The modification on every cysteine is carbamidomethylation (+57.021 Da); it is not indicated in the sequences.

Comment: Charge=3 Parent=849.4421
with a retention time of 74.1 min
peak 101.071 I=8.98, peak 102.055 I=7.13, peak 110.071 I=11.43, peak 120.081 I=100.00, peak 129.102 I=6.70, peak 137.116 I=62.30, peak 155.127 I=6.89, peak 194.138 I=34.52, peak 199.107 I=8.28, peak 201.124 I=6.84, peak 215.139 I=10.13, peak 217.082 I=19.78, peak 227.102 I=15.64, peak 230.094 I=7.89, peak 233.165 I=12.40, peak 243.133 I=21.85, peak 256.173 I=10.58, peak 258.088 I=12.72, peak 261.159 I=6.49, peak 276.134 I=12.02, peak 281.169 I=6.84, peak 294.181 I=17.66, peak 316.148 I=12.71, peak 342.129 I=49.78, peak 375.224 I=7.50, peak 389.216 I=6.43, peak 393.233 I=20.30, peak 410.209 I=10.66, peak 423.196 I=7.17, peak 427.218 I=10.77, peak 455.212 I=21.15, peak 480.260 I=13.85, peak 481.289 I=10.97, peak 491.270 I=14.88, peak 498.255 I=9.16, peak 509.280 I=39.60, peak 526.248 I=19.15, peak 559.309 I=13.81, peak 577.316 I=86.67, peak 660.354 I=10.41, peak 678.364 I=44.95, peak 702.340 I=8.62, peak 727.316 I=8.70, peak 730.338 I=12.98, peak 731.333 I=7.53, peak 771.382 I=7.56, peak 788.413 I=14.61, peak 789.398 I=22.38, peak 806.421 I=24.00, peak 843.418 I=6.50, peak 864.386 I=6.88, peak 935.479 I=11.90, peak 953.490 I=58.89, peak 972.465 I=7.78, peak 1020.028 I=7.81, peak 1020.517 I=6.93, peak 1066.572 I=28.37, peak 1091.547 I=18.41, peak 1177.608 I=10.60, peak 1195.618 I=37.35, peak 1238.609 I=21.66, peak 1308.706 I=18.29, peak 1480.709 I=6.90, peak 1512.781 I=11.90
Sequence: GK[+8.0142]SEVPEDLAGFIELFQTPSHTK[+8.0142] (secure, 99%)
PTMs: a heavy SILAC label on K2 and a heavy SILAC label on K23; Monoisotopic mass: 2545.3035 Da; Matched intensity: 86%; Cleavages seen: 17 of 22; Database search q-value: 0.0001; From protein: Proliferation marker protein Ki-67 (MKI67, P46013); Residues: 1702-1724; Observed mass: 2545.304 Da; Order not fixed by the main ion series: G1-K2, P6-A10
Fragment assignments: Q immonium = 101.07; E immonium = 102.06; H immonium = 110.07; F immonium = 120.08; y1-H2O = 137.12; y1 = 155.13; b2 = 194.14; TP internal = 199.11; IE-CO internal = 215.14; SE internal = 217.08; PE internal = 227.10; FI-CO internal = 233.17; IE internal = 243.13; y2 = 256.17; FI internal = 261.16; FQ internal = 276.13; b3 = 281.17; SEV internal = 316.15; PED internal = 342.13; y3-H2O = 375.22; LFQ internal = 389.22; y3 = 393.23; b4 = 410.21; TPSH internal = 423.20; EVPE internal = 455.21; y4 = 480.26; b5-H2O = 491.27; b5 = 509.28; PEDLA internal = 526.25; y5-H2O = 559.31; y5 = 577.32; y6-H2O = 660.35; y6 = 678.36; y7-H2O = 788.41; y7-NH3 = 789.40; y7 = 806.42; y8-H2O = 935.48; y8 = 953.49; y9 = 1066.57; b11 = 1091.55; y10-H2O = 1177.61; y10 = 1195.62; b12 = 1238.61; y11 = 1308.71; y13 = 1512.78

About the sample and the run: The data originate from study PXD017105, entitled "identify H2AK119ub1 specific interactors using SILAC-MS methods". The sample originates from Homo sapiens. The digest was prepared with trypsin. Instrument and fragmentation method: Q Exactive, HCD.